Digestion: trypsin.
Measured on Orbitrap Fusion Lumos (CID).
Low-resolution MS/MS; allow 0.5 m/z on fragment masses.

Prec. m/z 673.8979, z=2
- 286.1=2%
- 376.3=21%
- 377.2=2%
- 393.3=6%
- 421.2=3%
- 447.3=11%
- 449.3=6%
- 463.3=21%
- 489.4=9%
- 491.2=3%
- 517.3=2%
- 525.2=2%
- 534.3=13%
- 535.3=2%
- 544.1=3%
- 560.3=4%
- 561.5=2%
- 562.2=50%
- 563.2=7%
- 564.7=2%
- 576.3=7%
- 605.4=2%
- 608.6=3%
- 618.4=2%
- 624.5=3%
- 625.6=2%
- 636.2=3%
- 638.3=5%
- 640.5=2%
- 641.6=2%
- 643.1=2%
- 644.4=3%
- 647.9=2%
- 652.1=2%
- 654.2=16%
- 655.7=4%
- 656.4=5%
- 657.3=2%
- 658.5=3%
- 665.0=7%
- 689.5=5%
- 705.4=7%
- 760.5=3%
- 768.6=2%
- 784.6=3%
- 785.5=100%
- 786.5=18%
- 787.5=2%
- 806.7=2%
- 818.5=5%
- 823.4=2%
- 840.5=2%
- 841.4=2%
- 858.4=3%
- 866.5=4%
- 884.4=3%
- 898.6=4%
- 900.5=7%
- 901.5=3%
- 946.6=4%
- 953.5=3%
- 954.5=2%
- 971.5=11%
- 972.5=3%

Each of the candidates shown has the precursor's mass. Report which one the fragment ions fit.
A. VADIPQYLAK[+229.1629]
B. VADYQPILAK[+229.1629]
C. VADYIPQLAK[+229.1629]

The answer is C, VADYIPQLAK[+229.1629].

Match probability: 99%
Fragment ions: y5 785.5, b5 562.2, y1 376.3, y5+i 786.5, a5 534.3, y2 447.3, b9 971.5, b8 900.5, b5+i 563.2, b4 449.3, y3 560.3, y6 898.6, a4 421.2, b9-18 953.5, b8+i 901.5, b9+i 972.5, b3 286.1, y1+i 377.2